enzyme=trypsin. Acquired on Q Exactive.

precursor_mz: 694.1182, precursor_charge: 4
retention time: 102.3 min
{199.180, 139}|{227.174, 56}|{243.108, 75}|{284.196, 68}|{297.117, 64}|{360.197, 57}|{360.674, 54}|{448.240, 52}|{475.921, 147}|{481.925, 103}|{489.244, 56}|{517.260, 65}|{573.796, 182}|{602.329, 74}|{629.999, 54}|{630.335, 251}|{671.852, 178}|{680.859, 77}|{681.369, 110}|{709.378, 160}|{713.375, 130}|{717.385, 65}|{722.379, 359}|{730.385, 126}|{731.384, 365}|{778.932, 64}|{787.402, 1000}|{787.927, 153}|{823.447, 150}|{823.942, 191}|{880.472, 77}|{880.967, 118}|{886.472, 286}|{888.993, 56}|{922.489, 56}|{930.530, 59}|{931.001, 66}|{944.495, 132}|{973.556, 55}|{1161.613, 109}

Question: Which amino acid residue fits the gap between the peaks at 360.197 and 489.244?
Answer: A difference of 129.047 is observed; it matches glutamate (E), residue mass 129.043.

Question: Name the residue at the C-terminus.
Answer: R (arginine).

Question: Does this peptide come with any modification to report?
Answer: None to report.

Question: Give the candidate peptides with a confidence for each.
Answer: RYREDELALLTTIANQVGGAIENAR (0.99)

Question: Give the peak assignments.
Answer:
y3 360.197
y4 489.244
y5 602.329
y7 730.385
y8 787.402
y9 886.472
b5(2+) 360.674
b8(2+) 517.260
b9(2+) 573.796
b10(2+) 630.335
b11(2+) 680.859
b12(2+) 731.384
b13(2+) 787.927
b14(2+) 823.447
b15(2+) 880.472
b16(2+) 944.495
b16(3+) 629.999
b11-H2O(2+) 671.852
b12-H2O(2+) 722.379
b13-H2O(2+) 778.932
int(LL-CO) 199.180
int(LL) 227.174
int(NQ) 243.108
b14(2+) iso1 823.942
b15(2+) iso1 880.967

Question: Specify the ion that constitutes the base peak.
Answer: It is y8 at m/z 787.402: the last 8 residues (GGAIENAR), charge 1+.